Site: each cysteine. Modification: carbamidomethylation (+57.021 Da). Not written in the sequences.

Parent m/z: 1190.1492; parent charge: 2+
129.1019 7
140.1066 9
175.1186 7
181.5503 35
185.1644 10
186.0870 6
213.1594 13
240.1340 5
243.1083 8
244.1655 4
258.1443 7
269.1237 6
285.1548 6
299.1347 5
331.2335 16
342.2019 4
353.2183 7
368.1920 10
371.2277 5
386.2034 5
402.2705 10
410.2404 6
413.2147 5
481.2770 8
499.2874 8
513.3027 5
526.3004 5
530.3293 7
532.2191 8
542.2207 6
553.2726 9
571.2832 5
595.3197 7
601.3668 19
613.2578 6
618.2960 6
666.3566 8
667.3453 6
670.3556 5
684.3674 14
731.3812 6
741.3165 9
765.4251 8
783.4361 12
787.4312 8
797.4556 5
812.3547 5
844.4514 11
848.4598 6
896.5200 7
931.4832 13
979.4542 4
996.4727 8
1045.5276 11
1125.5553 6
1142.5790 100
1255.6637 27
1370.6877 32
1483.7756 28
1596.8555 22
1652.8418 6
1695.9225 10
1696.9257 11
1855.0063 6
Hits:
  LVGQGASAVLLDLPNSGGEAQAK(prop)K	strong, 90%
Formula: C103H175N29O35 | Monoisotopic mass: 2378.2805 Da | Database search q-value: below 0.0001 | Taxon: Homo sapiens | Neutral mass: 2378.284 Da | Residues the ladder does not order: L1-V2, G3-A6, S7-A8, G18-E19, K23-K24
Marked peaks: 331.2335 [y2], 402.2705 [y3], 530.3293 [y4], 601.3668 [y5], 787.4312 [y7], 844.4514 [y8], 931.4832 [y9], 1045.5276 [y10], 1142.5790 [y11], 1255.6637 [y12], 1370.6877 [y13], 1483.7756 [y14], 1596.8555 [y15], 1695.9225 [y16], 848.4598 [y16++], 213.1594 [b2], 526.3004 [b6], 684.3674 [b8], 783.4361 [b9], 896.5200 [b10], 129.1019 [y1-H2O], 513.3027 [y4-NH3], 1125.5553 [y11-NH3], 595.3197 [b7-H2O], 666.3566 [b8-H2O], 667.3453 [b8-NH3], 765.4251 [b9-H2O], 185.1644 [a2], 186.0870 [GQ internal], 240.1340 [SAV-H2O internal], 243.1083 [GQG internal], 258.1443 [SAV internal], 285.1548 [VGQ internal], 299.1347 [PNS internal], 342.2019 [LLD internal], 371.2277 [SAVL internal], 542.2207 [PNSGGE internal], 1696.9257 [y16 13C]

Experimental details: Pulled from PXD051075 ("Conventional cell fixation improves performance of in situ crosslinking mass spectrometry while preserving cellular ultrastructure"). Organisms in this study: Escherichia coli and Homo sapiens. Recorded for this sample: strain: A549; material: cells; treatment: no fixation; dose: 1 mM labeling reagent; time: 30 min labeling; medium: Ham's F-12K with 10% FBS. Digest: trypsin. Mass spectrometer Orbitrap Eclipse, fragmentation HCD.